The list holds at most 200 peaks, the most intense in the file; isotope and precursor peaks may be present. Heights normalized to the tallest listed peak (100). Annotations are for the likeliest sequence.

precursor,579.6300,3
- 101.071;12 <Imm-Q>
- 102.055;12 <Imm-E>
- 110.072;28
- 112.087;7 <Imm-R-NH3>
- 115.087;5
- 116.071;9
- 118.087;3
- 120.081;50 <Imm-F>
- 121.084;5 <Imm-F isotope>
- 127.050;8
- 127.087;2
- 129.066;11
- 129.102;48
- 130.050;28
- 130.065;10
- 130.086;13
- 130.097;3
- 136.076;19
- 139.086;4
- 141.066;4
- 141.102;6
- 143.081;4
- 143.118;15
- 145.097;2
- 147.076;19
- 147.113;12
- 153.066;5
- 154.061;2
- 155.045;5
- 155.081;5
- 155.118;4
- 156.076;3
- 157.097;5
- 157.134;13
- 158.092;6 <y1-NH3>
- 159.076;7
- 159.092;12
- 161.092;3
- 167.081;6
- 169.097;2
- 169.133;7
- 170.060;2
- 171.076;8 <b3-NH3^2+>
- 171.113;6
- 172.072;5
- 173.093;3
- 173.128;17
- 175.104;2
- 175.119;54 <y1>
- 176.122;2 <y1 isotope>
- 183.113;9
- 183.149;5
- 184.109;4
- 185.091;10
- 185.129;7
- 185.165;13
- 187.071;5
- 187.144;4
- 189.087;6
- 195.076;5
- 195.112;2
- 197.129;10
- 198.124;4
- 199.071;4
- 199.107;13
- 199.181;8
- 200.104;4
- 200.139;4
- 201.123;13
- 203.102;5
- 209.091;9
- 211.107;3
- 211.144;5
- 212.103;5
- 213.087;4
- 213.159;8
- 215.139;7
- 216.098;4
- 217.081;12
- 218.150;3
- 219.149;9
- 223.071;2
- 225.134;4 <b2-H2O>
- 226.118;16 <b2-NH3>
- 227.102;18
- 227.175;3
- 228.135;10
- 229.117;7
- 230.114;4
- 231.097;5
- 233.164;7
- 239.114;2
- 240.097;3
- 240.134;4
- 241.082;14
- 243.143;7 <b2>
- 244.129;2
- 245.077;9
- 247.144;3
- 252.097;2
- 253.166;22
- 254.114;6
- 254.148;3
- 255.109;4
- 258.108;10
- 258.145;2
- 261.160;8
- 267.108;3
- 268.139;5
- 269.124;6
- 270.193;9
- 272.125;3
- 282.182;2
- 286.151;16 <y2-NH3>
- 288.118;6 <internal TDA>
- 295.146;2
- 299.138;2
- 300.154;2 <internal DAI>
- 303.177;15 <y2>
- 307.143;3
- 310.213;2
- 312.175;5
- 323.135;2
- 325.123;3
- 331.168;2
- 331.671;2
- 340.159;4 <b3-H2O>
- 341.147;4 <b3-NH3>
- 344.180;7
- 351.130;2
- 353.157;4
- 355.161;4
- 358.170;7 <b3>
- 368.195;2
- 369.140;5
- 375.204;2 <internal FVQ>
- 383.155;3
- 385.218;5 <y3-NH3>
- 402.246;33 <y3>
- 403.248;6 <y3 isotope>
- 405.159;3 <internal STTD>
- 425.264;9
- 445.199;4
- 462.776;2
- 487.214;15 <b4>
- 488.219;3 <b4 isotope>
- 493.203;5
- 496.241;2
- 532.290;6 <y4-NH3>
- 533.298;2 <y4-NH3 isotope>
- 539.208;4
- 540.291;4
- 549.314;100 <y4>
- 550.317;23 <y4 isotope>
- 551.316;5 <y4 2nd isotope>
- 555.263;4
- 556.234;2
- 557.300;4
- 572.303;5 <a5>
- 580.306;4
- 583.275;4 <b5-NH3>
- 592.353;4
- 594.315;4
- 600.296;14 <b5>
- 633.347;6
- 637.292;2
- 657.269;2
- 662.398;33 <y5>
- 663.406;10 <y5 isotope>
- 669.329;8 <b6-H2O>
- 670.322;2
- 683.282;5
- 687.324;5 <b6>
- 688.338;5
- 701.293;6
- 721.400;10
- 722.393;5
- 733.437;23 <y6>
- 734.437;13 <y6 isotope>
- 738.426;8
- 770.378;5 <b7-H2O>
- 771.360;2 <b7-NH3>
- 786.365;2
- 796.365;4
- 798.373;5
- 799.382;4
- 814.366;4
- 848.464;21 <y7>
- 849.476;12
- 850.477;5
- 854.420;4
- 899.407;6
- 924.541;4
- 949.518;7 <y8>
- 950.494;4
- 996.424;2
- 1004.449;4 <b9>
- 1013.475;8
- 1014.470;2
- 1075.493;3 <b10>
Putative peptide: NKDEISTTDAIFVQR (secure)
Mass error: -3.4 ppm; Bonds covered: 13 of 14; From protein: Plasminogen activator inhibitor 1 (SERPINE1, P05121); Residues: 110-124; Species: Homo sapiens; Measured neutral mass: 1735.868 Da; Order taken from the database: N1-K2

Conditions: The analysed material came from Homo sapiens. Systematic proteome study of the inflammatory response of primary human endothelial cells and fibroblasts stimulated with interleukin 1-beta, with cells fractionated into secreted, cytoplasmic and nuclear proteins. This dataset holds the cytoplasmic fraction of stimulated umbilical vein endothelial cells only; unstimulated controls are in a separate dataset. Experimental condition: strain: HUVEC (primary human umbilical vein endothelial cells); material: endothelial cells; treatment: interleukin 1-beta; extract: cytoplasmic fraction; method: Q Exactive, data-dependent acquisition, label-free. Precursor fragmentation: HCD.